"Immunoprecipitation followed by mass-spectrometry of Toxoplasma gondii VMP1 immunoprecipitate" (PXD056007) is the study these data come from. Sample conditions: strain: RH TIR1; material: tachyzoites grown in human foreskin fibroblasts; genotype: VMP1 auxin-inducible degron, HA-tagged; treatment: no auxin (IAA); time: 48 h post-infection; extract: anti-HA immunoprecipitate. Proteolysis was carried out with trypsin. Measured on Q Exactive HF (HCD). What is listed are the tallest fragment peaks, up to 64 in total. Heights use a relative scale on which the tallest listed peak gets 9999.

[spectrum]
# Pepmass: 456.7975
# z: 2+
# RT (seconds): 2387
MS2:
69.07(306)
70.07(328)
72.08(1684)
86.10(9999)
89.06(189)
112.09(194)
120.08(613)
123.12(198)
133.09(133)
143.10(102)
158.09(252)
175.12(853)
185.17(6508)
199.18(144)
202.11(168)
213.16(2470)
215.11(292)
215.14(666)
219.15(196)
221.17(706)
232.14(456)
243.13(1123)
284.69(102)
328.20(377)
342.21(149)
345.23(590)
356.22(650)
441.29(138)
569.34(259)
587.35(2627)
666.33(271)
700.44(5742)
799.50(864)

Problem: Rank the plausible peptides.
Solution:
#1 IVIELLGR [99%]

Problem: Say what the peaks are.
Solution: 72.08 (immonium V), 86.10 (immonium L/I), 112.09 (immonium R-17), 158.09 (y1-17), 175.12 (y1), 185.17 (a2), 213.16 (b2), 215.11 (y2-17), 215.14 (int IE-28), 232.14 (y2), 243.13 (int IE), 328.20 (y3-17), 342.21 (y6-17^2+), 345.23 (y3), 356.22 (int IEL), 441.29 (y4-17), 569.34 (y5-18), 587.35 (y5), 700.44 (y6), 799.50 (y7)